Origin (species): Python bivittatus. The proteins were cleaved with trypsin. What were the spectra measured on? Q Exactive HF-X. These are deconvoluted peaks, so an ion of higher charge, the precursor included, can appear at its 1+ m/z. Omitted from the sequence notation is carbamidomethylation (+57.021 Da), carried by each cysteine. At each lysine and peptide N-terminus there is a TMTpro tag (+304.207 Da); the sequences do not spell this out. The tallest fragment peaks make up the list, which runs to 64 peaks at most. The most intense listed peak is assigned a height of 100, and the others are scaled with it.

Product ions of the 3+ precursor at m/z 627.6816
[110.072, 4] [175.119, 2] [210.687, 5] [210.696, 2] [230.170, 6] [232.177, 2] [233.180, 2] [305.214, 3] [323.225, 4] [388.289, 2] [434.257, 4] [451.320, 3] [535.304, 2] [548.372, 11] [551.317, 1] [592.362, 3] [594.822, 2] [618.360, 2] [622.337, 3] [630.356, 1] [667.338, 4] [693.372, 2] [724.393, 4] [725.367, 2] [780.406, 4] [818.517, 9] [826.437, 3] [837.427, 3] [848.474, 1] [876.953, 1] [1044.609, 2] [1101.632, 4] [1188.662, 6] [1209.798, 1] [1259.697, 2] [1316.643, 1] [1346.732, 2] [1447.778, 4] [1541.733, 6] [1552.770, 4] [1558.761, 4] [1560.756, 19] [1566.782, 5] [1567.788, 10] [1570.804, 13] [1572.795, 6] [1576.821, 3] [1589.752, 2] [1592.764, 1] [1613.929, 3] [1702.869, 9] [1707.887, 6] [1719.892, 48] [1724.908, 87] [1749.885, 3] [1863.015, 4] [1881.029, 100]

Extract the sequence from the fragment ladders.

Precursor: m/z 627.6816; charge: 3+; neutral mass: 1880.023 Da.

From the C-terminus, the y series, with water plus one proton (19.018) as its origin:
y1 451.320: +432.302 = K(+304.21)
y2 548.372: +97.052 = P
y4 818.517: +270.145 = maybe N + R; order not shown
y6 1044.609: +226.092 = maybe E + P; order not shown
y7 1101.632: +57.023 = G
y8 1188.662: +87.030 = S
y9 1259.697: +71.035 = A
y10 1346.732: +87.035 = S
y11 1447.778: +101.046 = T
What is left from the last y ion to MH+: 433.25 = E with the terminal +304.21

b ladder (N-terminus first), start = proton (1.007):
b1 434.257: +433.250 = E with the terminal +304.21
b2 535.304: +101.047 = T
b3 622.337: +87.033 = S
b4 693.372: +71.035 = A
b5 780.406: +87.034 = S
b6 837.427: +57.021 = G

From these steps alone: ETSASG[226.092 Da][270.145 Da]PK.

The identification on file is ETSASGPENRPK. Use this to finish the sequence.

226.092 = PE (calculated 226.095)
270.145 = NR (calculated 270.144)
The whole peptide comes to 1880.025 Da, against 1880.023 measured.

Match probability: 99%
Matched peaks: 1881.029 -> prec; 548.372 -> y2; 818.517 -> y4; 1188.662 -> y8; 667.338 -> b10 2+; 1447.778 -> y11; 434.257 -> b1; 724.393 -> y11 2+; 1101.632 -> y7; 780.406 -> b5; 305.214 -> whole tag; 451.320 -> y1; 837.427 -> b6; 622.337 -> b3; 1346.732 -> y10; 1259.697 -> y9; 693.372 -> b4; 1044.609 -> y6; 535.304 -> b2; 630.356 -> y9 2+; 1316.643 -> b10-NH3; 551.317 -> y7 2+